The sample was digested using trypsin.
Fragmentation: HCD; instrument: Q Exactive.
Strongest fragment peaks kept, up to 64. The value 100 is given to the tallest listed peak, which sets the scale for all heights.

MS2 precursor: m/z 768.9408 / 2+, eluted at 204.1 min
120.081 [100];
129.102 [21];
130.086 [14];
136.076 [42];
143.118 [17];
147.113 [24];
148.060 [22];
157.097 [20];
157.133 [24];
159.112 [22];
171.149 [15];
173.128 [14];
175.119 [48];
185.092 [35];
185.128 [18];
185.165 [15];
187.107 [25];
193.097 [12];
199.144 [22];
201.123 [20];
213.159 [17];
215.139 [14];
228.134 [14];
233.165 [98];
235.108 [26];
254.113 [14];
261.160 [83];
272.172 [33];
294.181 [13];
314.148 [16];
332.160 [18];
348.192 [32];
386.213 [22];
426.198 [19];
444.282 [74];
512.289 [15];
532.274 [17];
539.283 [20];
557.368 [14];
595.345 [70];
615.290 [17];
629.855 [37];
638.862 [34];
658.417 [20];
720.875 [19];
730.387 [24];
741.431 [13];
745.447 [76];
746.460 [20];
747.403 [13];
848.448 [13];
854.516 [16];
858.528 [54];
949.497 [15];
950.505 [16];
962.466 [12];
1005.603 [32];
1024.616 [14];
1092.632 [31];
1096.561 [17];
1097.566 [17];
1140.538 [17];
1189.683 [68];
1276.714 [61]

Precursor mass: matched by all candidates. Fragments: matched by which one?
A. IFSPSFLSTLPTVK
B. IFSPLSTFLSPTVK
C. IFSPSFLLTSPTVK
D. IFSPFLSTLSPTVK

A: IFSPSFLSTLPTVK. Tally of matched b and y ions: 15 for A, 9 for B, 13 for C and 10 for D.

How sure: 0.99
Annotated peaks: 120.08: immonium F, 233.17: a2, 261.16: b2, 745.45: y7, 444.28: y4, 595.35: y11^2, 1189.68: y11, 1276.71: y12, 858.53: y8, 629.86: y12-H2O^2, 185.09: SP internal, 638.86: y12^2, 348.19: b3, 1005.60: y9, 1092.63: y10, 235.11: FS internal, 147.11: y1, 129.10: y1-H2O, 658.42: y6, 157.10: SP-CO internal, 201.12: LS internal, 332.16: FSP internal, 532.27: b5, 314.15: FSP-H2O internal, 557.37: y5, 173.13: LS-CO internal, 130.09: y1-NH3, 215.14: TL internal